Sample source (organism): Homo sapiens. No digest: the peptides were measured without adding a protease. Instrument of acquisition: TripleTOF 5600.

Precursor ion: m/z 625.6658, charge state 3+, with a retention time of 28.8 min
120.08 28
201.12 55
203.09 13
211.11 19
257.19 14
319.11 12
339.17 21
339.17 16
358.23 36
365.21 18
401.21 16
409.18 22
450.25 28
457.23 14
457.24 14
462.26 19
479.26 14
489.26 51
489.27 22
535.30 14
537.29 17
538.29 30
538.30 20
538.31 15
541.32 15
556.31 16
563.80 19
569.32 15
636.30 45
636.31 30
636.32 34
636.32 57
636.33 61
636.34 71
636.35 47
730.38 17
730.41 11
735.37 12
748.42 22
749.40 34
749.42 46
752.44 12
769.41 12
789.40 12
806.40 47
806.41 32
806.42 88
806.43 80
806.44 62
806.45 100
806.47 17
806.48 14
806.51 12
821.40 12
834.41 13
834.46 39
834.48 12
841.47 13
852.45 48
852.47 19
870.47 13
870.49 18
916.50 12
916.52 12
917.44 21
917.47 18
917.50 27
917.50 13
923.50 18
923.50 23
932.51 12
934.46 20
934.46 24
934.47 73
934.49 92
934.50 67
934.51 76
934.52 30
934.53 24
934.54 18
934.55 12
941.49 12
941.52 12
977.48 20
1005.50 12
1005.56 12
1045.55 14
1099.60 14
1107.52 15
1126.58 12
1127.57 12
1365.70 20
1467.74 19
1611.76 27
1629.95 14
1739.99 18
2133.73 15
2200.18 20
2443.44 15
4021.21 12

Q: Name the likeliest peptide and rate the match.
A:
  EVQKAVNTAQGLFQRW (confidence 0.99)

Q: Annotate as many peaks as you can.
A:
- y(3) +QRW, 489.26
- y(4) +F, 636.32
- y(5) +L, 749.40
- y(6) +G, 806.43
- y(7) +Q, 934.49
- y(8) +A, 1005.50
- b(5), 556.31
- b(7) +VN, 769.41
- b(8) +T, 870.47
- b(9) +A, 941.52
- b(10)++ +Q, 535.30
- b(11) +G, 1126.58
- b(11)++, 563.80
- y(6)-NH3, 789.40
- y(7)-NH3, 917.47
- b(2)-H2O, 211.11
- b(3)-H2O, 339.17
- b(5)-H2O, 538.30
- b(8)-H2O, 852.45
- b(9)-H2O, 923.50
- b(9)-H2O++, 462.26
- a(2), 201.12
- immonium F, 120.08
- b(11) M+1, 1127.57

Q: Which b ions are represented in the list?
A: b5, b7, b8, b9, b10 and b11.

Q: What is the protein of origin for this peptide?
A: Syntaxin-6 (STX6, O43752), residues 13 to 28.

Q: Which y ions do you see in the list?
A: y3, y4, y5, y6, y7 and y8.

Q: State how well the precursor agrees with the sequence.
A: By calculation the m/z is 625.6672, which means an error of -2.3 ppm.